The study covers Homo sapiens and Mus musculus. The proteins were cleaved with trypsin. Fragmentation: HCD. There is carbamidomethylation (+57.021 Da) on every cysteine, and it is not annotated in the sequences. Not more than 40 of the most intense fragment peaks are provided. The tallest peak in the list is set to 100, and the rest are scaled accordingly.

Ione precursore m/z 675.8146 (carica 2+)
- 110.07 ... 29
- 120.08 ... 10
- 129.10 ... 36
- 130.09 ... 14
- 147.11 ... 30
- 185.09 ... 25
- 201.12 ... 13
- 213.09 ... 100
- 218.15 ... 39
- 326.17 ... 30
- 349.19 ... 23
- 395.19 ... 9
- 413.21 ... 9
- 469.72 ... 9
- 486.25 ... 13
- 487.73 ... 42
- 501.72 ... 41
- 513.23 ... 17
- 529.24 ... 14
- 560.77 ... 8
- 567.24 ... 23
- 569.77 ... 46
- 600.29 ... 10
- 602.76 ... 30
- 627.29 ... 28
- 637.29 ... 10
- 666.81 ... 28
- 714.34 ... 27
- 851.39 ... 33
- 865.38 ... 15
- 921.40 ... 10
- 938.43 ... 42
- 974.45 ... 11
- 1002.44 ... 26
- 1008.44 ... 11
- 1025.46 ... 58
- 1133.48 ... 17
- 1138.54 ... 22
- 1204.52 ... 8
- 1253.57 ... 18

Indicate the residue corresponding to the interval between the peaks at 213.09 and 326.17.
The two peaks differ by 113.08; this matches leucine or isoleucine (L/I), residue mass 113.08.

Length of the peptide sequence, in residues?
12 amino acid residues.

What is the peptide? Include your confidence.
- PDLSSHNNHMAK (prob. 0.99)

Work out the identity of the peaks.
y1 at 147.11; y2 at 218.15; y3 at 349.19; y4 at 486.25; y5 at 600.29; y6 at 714.34; y7 at 851.39; y8 at 938.43; y8++ at 469.72; y9 at 1025.46; y9++ at 513.23; y10 at 1138.54; y10++ at 569.77; y11 at 1253.57; y11++ at 627.29; b2 at 213.09; b3 at 326.17; b4 at 413.21; b6 at 637.29; b8 at 865.38; b9 at 1002.44; b9++ at 501.72; b10 at 1133.48; b10++ at 567.24; b11 at 1204.52; b11++ at 602.76; y1-H2O at 129.10; y1-NH3 at 130.09; y2-NH3 at 201.12; y8-NH3 at 921.40; y9-NH3 at 1008.44; y10-H2O++ at 560.77; b4-H2O at 395.19; a2 at 185.09; a9 at 974.45; precursor-H2O++ at 666.81; imm H at 110.07

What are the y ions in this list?
y1, y2, y3, y4, y5, y6, y7, y8, y9, y10 and y11.

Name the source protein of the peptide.
Creatine kinase B-type (Ckb, Q04447, Mus musculus), residues 21 to 32.